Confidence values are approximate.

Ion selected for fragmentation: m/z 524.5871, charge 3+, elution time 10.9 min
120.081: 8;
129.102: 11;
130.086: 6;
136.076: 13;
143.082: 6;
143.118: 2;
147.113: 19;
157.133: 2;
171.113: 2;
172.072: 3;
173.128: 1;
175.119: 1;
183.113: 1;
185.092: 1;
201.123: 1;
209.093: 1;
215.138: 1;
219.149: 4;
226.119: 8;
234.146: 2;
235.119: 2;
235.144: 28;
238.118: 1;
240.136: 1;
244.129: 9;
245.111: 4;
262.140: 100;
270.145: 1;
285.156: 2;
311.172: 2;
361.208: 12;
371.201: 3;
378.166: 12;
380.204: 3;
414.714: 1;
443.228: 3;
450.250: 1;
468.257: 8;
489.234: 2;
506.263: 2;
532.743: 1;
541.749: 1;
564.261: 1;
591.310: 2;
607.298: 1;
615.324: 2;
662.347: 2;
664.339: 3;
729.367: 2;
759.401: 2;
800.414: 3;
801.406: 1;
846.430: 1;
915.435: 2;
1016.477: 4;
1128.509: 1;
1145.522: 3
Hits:
1. AANGLETDANFPHSK [very high, 99%]
Modifications: none | Chemical formula: C67H102N20O24 | Precursor error: +1.2 ppm | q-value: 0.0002 | Order taken from the database: N3-L5
Annotated peaks: 147.113 y(1); 129.102 y(1)-18; 468.257 y(4); 120.081 immonium F; 226.119 y(4)-17^2+; 143.082 b(2); 130.086 y(1)-17; 1016.477 y(9); 371.201 y(3); 1145.522 y(10); 800.414 y(7); 729.367 y(6); 915.435 y(8); 285.156 int NGL; 615.324 y(5); 234.146 y(2); 564.261 y(10)-18^2+; 450.250 y(4)-18; 1128.509 y(10)-17

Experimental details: The sample: strain: H9c2. The protein sample was treated with trypsin for digestion. The method of fragmentation was HCD.